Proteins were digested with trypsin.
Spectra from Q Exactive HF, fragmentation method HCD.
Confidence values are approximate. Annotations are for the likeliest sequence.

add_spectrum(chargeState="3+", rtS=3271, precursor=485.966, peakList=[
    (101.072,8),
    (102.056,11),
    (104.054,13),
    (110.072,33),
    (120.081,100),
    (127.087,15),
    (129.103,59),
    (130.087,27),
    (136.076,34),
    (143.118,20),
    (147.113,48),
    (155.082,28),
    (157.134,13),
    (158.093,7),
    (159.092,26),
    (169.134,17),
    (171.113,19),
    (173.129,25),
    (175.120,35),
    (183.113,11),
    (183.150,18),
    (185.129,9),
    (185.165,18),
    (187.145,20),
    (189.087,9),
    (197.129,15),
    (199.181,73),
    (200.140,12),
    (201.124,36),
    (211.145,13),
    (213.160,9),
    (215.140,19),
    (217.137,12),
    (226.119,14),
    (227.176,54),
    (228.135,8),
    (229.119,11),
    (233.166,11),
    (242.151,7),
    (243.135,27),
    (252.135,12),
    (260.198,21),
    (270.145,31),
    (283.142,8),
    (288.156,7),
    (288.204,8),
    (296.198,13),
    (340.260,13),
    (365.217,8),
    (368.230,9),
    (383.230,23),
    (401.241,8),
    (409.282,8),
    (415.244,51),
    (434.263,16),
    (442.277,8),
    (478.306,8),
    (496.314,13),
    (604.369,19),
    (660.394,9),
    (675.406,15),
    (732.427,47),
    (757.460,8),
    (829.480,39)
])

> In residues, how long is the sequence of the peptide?
The peptide is 15 residues long.

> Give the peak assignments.
147.113: y1 +K, 434.263: y4 +TSV, 604.369: y6 +GI, 675.406: y7 +A, 732.427: y8 +G, 829.480: y9 +P, 415.244: y9++, 227.176: b2 +II, 340.260: b3 +L, 129.103: y1-H2O, 130.087: y1-NH3, 409.282: b4-H2O, 496.314: b5-H2O, 199.181: a2, 226.119: internal-PGA, 242.151: internal-AGI, 270.145: internal-LSS-H2O, 283.142: internal-PGAG, 288.156: internal-LSS, 401.241: internal-ILSS

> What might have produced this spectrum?
IILSSIPGAGITSVK (confident, 99%)

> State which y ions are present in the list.
y1, y4, y6, y7, y8 and y9.

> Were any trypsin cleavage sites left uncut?
Count: 0.

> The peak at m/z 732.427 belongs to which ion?
The annotation at m/z 732.427 is y8, which stands for the last 8 residues (GAGITSVK), charge 1+.